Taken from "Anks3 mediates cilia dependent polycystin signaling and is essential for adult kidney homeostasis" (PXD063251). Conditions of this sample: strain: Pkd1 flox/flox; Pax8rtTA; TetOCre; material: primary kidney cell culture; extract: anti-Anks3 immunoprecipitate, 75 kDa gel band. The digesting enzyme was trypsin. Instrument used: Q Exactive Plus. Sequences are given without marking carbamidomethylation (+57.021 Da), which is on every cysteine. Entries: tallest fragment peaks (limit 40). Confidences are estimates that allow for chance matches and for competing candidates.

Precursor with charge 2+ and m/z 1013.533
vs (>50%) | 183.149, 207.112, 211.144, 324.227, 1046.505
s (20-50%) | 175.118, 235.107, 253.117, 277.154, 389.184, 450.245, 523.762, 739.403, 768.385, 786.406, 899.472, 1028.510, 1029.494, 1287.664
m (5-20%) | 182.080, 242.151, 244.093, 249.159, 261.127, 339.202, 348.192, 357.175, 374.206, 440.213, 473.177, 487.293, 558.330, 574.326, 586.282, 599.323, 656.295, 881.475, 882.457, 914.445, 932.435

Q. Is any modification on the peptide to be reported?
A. Yes, modified as follows: oxidation on M9.

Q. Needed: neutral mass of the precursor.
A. First m/z − 1.00728, then × 2: 2025.051 Da.

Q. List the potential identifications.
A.
  QDLTQSLIM[Oxidation]IQPILYAY, probability 99%

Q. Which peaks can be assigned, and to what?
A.
| m/z | ion |
|---|---|
| 182.080 | y1 |
| 235.107 | y2-H2O |
| 244.093 | b2 |
| 253.117 | y2 |
| 324.227 | internal PIL |
| 339.202 | internal IQP |
| 348.192 | internal LYA |
| 357.175 | b3 |
| 389.184 | internal M[Oxidation]IQ |
| 440.213 | b4-H2O |
| 487.293 | internal LIM[Oxidation]I |
| 558.330 | internal PILYA |
| 586.282 | b5 |
| 656.295 | b6-NH3 |
| 739.403 | y6 |
| 768.385 | b7-H2O |
| 786.406 | b7 |
| 881.475 | b8-H2O |
| 882.457 | b8-NH3 |
| 899.472 | b8 |
| 1028.510 | b9-H2O |
| 1029.494 | b9-NH3 |
| 1046.505 | b9 |
| 1287.664 | b11 |

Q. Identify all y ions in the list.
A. y1, y2 and y6.